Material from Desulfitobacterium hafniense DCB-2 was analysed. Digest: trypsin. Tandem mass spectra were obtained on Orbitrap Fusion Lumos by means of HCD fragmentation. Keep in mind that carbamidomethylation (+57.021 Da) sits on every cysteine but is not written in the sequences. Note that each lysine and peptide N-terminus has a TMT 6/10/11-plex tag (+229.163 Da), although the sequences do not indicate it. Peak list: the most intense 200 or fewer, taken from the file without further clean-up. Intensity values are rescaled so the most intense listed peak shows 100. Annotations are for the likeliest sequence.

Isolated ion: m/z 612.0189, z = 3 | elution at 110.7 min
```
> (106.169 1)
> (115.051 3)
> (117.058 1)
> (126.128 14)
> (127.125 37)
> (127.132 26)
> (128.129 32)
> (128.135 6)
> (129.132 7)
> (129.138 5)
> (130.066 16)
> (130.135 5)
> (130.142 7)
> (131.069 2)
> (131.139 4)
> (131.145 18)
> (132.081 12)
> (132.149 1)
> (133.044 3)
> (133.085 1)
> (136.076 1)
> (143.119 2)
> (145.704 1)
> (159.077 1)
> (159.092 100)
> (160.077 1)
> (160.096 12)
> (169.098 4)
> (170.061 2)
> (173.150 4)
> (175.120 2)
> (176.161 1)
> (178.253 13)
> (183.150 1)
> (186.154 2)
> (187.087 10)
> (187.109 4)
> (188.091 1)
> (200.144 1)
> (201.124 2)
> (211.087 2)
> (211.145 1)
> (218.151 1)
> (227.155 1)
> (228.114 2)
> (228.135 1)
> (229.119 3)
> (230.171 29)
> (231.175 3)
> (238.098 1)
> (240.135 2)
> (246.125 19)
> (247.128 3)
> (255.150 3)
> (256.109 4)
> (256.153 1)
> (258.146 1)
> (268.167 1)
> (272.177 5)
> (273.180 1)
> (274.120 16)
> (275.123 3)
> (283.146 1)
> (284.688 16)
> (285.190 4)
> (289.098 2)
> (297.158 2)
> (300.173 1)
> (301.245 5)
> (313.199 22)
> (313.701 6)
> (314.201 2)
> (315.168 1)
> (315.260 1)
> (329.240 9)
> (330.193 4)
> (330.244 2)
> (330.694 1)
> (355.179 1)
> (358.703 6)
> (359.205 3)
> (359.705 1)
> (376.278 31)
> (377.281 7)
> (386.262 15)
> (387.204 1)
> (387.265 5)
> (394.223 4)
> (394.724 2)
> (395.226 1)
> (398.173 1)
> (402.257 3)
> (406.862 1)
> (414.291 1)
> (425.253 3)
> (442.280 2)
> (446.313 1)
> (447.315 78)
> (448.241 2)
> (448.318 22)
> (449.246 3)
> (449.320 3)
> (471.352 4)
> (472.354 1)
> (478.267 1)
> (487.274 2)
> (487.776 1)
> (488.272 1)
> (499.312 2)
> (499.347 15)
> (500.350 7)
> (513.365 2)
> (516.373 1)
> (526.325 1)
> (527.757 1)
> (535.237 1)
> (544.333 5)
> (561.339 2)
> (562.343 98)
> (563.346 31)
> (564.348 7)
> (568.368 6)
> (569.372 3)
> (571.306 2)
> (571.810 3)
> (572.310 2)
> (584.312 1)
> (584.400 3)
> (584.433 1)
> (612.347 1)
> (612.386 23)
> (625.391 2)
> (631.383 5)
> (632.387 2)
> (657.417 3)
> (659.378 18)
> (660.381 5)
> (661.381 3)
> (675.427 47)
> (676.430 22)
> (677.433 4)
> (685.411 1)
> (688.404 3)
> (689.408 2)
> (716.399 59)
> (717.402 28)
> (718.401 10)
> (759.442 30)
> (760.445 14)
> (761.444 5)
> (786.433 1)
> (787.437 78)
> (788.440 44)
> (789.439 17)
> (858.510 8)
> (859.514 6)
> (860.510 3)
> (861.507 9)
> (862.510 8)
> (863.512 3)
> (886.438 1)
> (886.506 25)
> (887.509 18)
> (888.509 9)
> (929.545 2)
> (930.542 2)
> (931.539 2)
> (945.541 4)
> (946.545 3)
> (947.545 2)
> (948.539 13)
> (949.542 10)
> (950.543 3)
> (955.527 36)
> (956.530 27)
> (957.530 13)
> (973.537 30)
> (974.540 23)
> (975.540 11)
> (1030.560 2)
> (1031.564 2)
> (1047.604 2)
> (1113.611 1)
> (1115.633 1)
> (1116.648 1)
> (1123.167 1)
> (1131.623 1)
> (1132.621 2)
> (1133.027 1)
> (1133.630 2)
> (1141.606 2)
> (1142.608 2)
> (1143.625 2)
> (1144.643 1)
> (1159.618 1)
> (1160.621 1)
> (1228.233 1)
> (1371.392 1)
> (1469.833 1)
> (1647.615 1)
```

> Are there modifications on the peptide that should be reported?
No.

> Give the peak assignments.
* 126.128 = reporter
* 127.125 = reporter
* 127.132 = reporter
* 128.129 = reporter
* 128.135 = reporter
* 129.132 = reporter
* 129.138 = reporter
* 130.135 = reporter
* 130.142 = reporter
* 131.139 = reporter
* 131.145 = reporter
* 132.149 = reporter isotope
* 133.044 = imm C(cam)
* 159.092 = imm W
* 160.096 = imm W isotope
* 169.098 = internal VS-H2O
* 187.109 = internal VS
* 201.124 = internal LD-CO
* 228.135 = internal GAV
* 229.119 = internal LD
* 230.171 = whole tag
* 231.175 = whole tag isotope
* 240.135 = internal AVS-H2O
* 246.125 = internal SW-CO
* 247.128 = internal SW-CO isotope
* 256.109 = internal SW-H2O
* 258.146 = internal AVS
* 272.177 = internal WL-CO
* 273.180 = internal WL-CO isotope
* 274.120 = internal SW
* 275.123 = internal SW isotope
* 289.098 = internal CGA
* 300.173 = internal WL
* 301.245 = a1
* 315.168 = internal GAVS
* 329.240 = b1
* 330.244 = b1 isotope
* 376.278 = y1
* 377.281 = y1 isotope
* 386.262 = b2
* 387.204 = internal SWL
* 387.265 = b2 isotope
* 447.315 = y2
* 448.318 = y2 isotope
* 449.320 = y2 2nd isotope
* 471.352 = a3
* 472.354 = a3 isotope
* 499.347 = b3
* 500.350 = b3 isotope
* 544.333 = y3-H2O
* 562.343 = y3
* 563.346 = y3 isotope
* 564.348 = y3 2nd isotope
* 631.383 = a4
* 632.387 = a4 isotope
* 657.417 = y4-H2O
* 659.378 = b4
* 660.381 = b4 isotope
* 661.381 = b4 2nd isotope
* 675.427 = y4
* 676.430 = y4 isotope
* 677.433 = y4 2nd isotope
* 688.404 = a5
* 689.408 = a5 isotope
* 716.399 = b5
* 717.402 = b5 isotope
* 718.401 = b5 2nd isotope
* 759.442 = a6
* 760.445 = a6 isotope
* 761.444 = a6 2nd isotope
* 787.437 = b6
* 788.440 = b6 isotope
* 789.439 = b6 2nd isotope
* 858.510 = a7
* 859.514 = a7 isotope
* 860.510 = a7 2nd isotope
* 861.507 = y5
* 862.510 = y5 isotope
* 863.512 = y5 2nd isotope
* 886.506 = b7
* 887.509 = b7 isotope
* 888.509 = b7 2nd isotope
* 945.541 = a8
* 946.545 = a8 isotope
* 947.545 = a8 2nd isotope
* 948.539 = y6
* 949.542 = y6 isotope
* 950.543 = y6 2nd isotope
* 955.527 = b8-H2O
* 956.530 = b8-H2O isotope
* 957.530 = b8-H2O 2nd isotope
* 973.537 = b8
* 974.540 = b8 isotope
* 975.540 = b8 2nd isotope
* 1047.604 = y7
* 1131.623 = a9
* 1141.606 = b9-H2O
* 1142.608 = b9-H2O isotope
* 1159.618 = b9
* 1160.621 = b9 isotope

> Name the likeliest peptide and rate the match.
VGLCGAVSWLDAK, 99%

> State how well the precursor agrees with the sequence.
Theoretical m/z 612.0148; mass error +6.8 ppm.

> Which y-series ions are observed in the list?
y1, y2, y3, y4, y5, y6 and y7.

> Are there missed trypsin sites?
Count: 0.

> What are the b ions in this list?
b1, b2, b3, b4, b5, b6, b7, b8 and b9.